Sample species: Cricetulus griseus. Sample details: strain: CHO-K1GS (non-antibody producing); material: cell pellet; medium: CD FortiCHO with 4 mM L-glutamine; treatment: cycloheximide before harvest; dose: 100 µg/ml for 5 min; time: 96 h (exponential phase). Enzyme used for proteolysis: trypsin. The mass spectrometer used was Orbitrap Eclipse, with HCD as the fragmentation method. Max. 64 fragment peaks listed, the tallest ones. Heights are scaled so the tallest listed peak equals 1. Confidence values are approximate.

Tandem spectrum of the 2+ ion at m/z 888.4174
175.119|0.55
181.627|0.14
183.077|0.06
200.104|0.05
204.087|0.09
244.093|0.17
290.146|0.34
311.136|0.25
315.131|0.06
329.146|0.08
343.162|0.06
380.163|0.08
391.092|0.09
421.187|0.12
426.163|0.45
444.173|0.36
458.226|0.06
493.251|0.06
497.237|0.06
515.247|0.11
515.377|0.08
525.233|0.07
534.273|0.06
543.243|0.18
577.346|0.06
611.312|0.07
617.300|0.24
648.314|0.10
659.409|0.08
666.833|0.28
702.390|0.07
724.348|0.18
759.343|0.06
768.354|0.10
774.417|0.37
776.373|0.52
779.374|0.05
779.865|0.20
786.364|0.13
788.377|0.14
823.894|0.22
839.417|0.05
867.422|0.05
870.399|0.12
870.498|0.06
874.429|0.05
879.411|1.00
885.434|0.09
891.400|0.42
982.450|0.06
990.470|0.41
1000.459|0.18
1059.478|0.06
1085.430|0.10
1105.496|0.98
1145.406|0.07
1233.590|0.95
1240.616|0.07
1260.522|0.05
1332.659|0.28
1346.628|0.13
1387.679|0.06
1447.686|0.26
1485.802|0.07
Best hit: EAQDVKDVDQNLMDR 99%
Mods: none
Monoisotopic mass: 1774.8156 Da
Matched intensity: 82%
Backbone bonds with an ion: 14 of 14
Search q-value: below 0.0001
Measured neutral mass: 1774.820 Da
Residues the ladder does not order: none
Annotated peaks:
175.119  y1
290.146  y2
421.187  y3
534.273  y4
648.314  y5
776.373  y6
891.400  y7
990.470  y8
1105.496  y9
1233.590  y10
617.300  y10++
1332.659  y11
666.833  y11++
1447.686  y12
724.348  y12++
788.377  y13++
823.894  y14++
329.146  b3
444.173  b4
543.243  b5
786.364  b7
885.434  b8
1000.459  b9
759.343  y6-NH3
779.374  y13-H2O++
779.865  y13-NH3++
183.077  b2-H2O
311.136  b3-H2O
426.163  b4-H2O
525.233  b5-H2O
768.354  b7-H2O
867.422  b8-H2O
982.450  b9-H2O
515.247  a5
879.411  precursor-H2O++
200.104  internal AQ
244.093  internal QD
315.131  internal AQD
343.162  internal QDV
458.226  internal DVKD